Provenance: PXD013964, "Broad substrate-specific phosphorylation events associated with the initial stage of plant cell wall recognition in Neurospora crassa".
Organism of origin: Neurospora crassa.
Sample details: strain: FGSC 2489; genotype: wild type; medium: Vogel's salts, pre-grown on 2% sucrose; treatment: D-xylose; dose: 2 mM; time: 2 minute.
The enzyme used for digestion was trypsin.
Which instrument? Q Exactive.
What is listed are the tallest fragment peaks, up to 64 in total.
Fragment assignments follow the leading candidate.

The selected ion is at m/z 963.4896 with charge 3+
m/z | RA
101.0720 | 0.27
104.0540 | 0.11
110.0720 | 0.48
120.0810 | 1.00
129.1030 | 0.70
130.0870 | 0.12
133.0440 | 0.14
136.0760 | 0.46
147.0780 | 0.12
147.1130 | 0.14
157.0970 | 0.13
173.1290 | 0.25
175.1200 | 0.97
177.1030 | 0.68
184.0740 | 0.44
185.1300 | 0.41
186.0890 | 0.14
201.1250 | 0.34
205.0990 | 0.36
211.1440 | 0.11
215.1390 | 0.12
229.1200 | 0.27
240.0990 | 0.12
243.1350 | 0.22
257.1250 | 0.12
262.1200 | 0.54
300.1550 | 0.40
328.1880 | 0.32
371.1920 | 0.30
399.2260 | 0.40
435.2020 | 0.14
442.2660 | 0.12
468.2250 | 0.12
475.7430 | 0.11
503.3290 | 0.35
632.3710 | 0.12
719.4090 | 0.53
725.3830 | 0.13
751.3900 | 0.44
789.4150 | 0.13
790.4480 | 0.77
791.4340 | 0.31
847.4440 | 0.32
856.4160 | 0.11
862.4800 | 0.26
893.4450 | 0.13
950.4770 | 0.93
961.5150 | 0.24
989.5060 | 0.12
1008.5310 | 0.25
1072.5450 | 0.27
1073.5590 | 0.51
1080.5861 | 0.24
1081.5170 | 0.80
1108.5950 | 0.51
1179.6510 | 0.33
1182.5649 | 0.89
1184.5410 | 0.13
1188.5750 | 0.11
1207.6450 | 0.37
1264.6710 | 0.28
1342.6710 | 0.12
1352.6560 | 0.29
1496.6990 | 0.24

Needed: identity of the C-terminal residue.
Arginine, R.

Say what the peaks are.
120.0810: imm. F | 175.1200: y1 | 950.4770: y8 | 1182.5649: y10 | 1081.5170: y9 | 790.4480: y7 | 129.1030: int VG-28 | 177.1030: a2 | 262.1200: b3 | 719.4090: y6 | 1108.5950: b10 | 136.0760: imm. Y | 751.3900: b7 | 1207.6450: b11 | 205.0990: b2 | 503.3290: y4 | 201.1250: int SL | 1352.6560: y12 | 1264.6710: b12 | 101.0720: imm. Q | 173.1290: int SL-28 | 961.5150: b9 | 1496.6990: y14 | 186.0890: int GQ | 133.0440: imm. C(cam) | 1184.5410: b23-18^2 | 725.3830: b14^2 | 157.0970: int VG | 632.3710: y5 | 1342.6710: y25^2 | 215.1390: int LT | 475.7430: y8^2 | 104.0540: imm. M | 211.1440: int PL

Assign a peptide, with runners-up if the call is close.
GFGAYVRPLFVGQGSGLTMC(cam)ASESLKR [firm]

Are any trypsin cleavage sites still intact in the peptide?
1 missed: after K26.

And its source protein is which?
3'(2'),5'-bisphosphate nucleotidase (NCU05342, Q1K8M2), residues 222 to 248.